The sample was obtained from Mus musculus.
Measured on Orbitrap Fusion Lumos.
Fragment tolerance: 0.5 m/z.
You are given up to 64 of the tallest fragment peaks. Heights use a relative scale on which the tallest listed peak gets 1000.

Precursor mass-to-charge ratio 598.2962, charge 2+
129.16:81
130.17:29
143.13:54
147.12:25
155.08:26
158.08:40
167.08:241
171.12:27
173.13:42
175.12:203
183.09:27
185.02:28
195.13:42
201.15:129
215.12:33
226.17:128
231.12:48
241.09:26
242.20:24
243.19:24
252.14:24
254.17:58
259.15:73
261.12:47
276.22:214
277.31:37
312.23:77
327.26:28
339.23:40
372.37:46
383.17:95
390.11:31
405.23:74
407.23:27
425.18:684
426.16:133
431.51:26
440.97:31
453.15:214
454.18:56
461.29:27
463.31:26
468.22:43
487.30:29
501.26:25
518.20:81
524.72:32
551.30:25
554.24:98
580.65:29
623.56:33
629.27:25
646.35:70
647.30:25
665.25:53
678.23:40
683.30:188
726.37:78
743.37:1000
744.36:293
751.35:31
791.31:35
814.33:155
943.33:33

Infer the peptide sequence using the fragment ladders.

The precursor ion (m/z 598.2962, charge 2+) has a neutral mass of 1194.578 Da.

Beginning at water plus a proton (19.018), read the y ions from the C-terminus:
y1 175.12: +156.10 = R
y2 276.22: +101.10 = T
y3 405.23: +129.01 = E
y4 518.20: +112.97 = L/I
y5 646.35: +128.15 = K/Q
y6 743.37: +97.02 = P
Step from the final y ion to the whole peptide (MH+): 452.22 = a gap that this step does not resolve

b ladder, read from the N-terminal end, beginning with a proton (1.007):
b 453.15: +452.14 = a gap that this step does not resolve
b 678.23: +225.08 = a gap, perhaps K/Q + P
b 791.31: +113.08 = L/I
The whole peptide (MH+ - H2O) lies 386.26 above the last b ion, matching a gap that this step does not resolve

Combined: <gap 452.14>P(K/Q)LETR. These steps give only the mass of each gap. Each L may be isoleucine.

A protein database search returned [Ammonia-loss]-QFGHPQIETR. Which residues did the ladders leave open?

Gap 452.14 -> [Ammonia-loss]-QFGH (452.181)
Total: 1194.578 Da calculated, 1194.578 Da from the precursor.

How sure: near certain, 99%
What each peak is: 175.12 [y1 +R], 276.22 [y2 +T], 405.23 [y3 +E], 518.20 [y4 +I], 646.35 [y5 +Q], 743.37 [y6 +P], 453.15 [b4], 678.23 [b6 +PQ], 791.31 [b7 +I], 158.08 [y1-NH3], 501.26 [y4-NH3], 726.37 [y6-NH3], 241.09 [b2-H2O], 231.12 [a2], 425.18 [a4], 454.18 [b4 iso1], 647.30 [y5 iso1], 744.36 [y6 iso1]